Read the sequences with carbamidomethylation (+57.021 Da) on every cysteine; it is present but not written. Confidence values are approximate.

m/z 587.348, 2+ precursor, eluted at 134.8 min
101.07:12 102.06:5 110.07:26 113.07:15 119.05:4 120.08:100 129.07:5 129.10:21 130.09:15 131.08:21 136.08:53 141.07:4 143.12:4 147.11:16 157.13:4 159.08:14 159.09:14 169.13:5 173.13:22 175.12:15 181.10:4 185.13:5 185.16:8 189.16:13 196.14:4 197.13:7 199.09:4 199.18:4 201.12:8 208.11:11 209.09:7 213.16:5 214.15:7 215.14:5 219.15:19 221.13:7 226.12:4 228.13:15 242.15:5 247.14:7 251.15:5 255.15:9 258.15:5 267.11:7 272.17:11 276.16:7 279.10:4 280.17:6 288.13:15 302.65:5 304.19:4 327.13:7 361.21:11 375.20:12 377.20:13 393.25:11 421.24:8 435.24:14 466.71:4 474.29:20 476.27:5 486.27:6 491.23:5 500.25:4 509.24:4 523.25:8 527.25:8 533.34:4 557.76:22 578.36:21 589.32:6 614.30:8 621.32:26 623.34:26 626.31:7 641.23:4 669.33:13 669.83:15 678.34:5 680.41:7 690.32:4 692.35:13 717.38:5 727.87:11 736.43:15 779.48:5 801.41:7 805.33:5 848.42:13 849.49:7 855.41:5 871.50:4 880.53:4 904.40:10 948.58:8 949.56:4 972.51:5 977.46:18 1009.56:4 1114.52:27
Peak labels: a1 (101.07), imm. E (102.06), imm. F (120.08), y1-H2O (129.10), y1-NH3 (130.09), y1 (147.11), b2-H2O (208.11), b2-NH3 (209.09), b2 (226.12), y2-H2O (258.15), y2 (276.16), y3 (377.20), b4-NH3 (421.24), y4 (476.27), b5-H2O (533.34), y5 (623.34), b6-H2O (680.41), y6 (736.43), b7-H2O (779.48), b8-H2O (880.53), y8 (948.58), b9-H2O (1009.56)
Likeliest peptide: QPVLIFVTEK (99%)
PTMs: none; Chemical formula: C56H92N12O15; Matched intensity: 28%; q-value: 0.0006; Organism: Gallus gallus; Measured neutral mass: 1172.681 Da

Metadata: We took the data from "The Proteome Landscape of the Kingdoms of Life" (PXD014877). The sample: organism: Gallus gallus; fraction: high-pH fraction 7. The proteins had been digested by trypsin. Run on Q Exactive, fragmented with HCD.